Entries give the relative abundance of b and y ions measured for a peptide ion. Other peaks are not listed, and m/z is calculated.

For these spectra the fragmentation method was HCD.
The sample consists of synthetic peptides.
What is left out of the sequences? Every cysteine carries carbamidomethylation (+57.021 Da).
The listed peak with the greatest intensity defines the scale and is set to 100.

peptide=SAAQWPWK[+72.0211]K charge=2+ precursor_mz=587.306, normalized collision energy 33
147.11	30	y(1)
159.08	40	b(2)
230.11	18	b(3)
315.68	8	y(4)^2
347.23	38	y(2)
358.17	8	b(4)
408.72	4	y(5)^2
533.31	13	y(3)
544.25	5	b(5)
630.36	100	y(4)
816.44	45	y(5)
827.38	4	b(7)
944.50	3	y(6)
1015.54	12	y(7)

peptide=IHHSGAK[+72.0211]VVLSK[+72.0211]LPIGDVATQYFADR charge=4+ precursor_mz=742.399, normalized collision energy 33
175.12	57	y(1)
251.15	11	b(2)
290.15	13	y(2)
302.15	2	b(6)^2
361.18	28	y(3)
388.21	19	b(3)
400.19	4	y(6)^2
402.21	70	b(7)^2
450.71	4	y(7)^2
451.75	86	b(8)^2
501.28	71	b(9)^2
508.25	70	y(4)
532.26	2	b(5)
557.82	28	b(10)^2
589.31	2	y(15)^3
601.34	10	b(11)^2
603.30	14	b(6)
671.31	100	y(5)
701.40	40	b(12)^2
726.86	22	y(13)^2
757.94	45	b(13)^2
799.37	54	y(6)
803.42	47	b(7)
806.46	6	b(14)^2
863.01	3	b(15)^2
900.42	87	y(7)
902.48	66	b(8)
949.03	8	b(17)^2
971.46	90	y(8)
998.56	6	b(18)^2
1001.55	55	b(9)
1070.53	26	y(9)
1114.64	39	b(10)
1185.55	16	y(10)
1201.67	28	b(11)
1242.57	97	y(11)
1355.66	15	y(12)
1401.78	10	b(12)
1452.71	49	y(13)
1514.87	31	b(13)
1565.80	3	y(14)

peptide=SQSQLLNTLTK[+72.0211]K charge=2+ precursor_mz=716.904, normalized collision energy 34
147.11	51	y(1)
216.10	100	b(2)
303.13	15	b(3)
347.23	35	y(2)
431.19	9	b(4)
448.28	39	y(3)
544.27	8	b(5)
561.36	12	y(4)
662.41	22	y(5)
776.45	55	y(6)
889.54	69	y(7)
1002.62	46	y(8)
1130.68	13	y(9)
1217.71	62	y(10)